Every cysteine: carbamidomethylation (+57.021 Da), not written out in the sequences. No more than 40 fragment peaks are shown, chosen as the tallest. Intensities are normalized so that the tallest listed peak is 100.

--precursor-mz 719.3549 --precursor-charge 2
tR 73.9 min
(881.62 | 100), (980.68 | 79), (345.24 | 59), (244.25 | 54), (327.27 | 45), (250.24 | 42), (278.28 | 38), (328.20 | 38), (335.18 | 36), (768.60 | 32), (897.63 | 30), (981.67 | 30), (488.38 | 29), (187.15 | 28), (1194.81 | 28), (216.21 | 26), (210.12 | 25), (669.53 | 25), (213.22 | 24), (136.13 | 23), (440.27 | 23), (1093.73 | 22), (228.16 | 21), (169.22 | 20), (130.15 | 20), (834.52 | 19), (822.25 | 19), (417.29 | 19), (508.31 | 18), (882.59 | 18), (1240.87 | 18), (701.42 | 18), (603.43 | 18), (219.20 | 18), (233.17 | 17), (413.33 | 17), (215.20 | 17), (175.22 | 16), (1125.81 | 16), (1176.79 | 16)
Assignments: 417.29 y4; 488.38 y5; 603.43 y6; 881.62 y8; 980.68 y9; 1093.73 y10; 1194.81 y11; 244.25 b2; 345.24 b3; 130.15 y1-17; 701.42 y7-17; 1176.79 y11-18; 327.27 b3-18; 440.27 b4-18; 216.21 a2; 136.13 imm Y; 882.59 y8 13C; 981.67 y9 13C
Sequence: GWTIVYDDAGNVK
Confidence: near certain
Alternatives: none
Monoisotopic mass: 1436.6936 Da | Error: +1.1 ppm | Share of listed intensity explained: 54% | Backbone bonds with an ion: 7 of 12 | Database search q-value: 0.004 | Protein: peptidoglycan glycosyltransferase (DR_1417, Q9RUG9)

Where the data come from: Sampled organism(s): Deinococcus radiodurans R1 = ATCC 13939 = DSM 20539. The protease here was trypsin. Peptide fragmentation: HCD. Fragment tolerance: 0.5 m/z.